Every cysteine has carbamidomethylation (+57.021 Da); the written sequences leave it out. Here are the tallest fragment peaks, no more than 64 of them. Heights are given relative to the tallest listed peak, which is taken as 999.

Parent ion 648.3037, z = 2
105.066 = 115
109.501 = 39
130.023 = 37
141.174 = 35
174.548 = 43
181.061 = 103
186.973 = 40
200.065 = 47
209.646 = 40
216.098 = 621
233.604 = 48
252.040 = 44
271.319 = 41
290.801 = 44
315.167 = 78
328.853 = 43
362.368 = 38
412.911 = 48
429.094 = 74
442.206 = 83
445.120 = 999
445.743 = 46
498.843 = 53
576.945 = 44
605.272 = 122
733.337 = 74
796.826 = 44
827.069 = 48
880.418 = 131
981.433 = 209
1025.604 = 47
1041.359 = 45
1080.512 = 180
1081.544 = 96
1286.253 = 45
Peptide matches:
1. SQVTFQYDDGK(+8.01) (99%)
Modifications: a heavy SILAC label on K11
Chemical formula: C50[13C]6H82N12[15N]2O21
Precursor error: +0.6 ppm
Matched intensity: 36%
Backbone bonds with an ion: 5 of 10
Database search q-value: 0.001
Protein match: S-adenosylmethionine synthase (metK, P0A819)
Protein positions: 167-177
Observed mass: 1294.593 Da
Residues whose order the peaks leave open: S1-Q2, T4-F5, D8-K11
Identified fragments: y4 (442.206), y5 +Y (605.272), y6 +Q (733.337), y8 +TF (981.433), y9 +V (1080.512), b2 +SQ (216.098), b3 +V (315.167)

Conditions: Organism of origin: Escherichia coli. SILAC-labelled E. coli lysates were enriched for proteins binding immobilised promoter DNA versus scrambled DNA, digested and analysed by LC-MS/MS on an LTQ Orbitrap Elite. Proteins were proteolysed with trypsin. The mass spectrometer used was LTQ Orbitrap Elite, with HCD as the fragmentation method.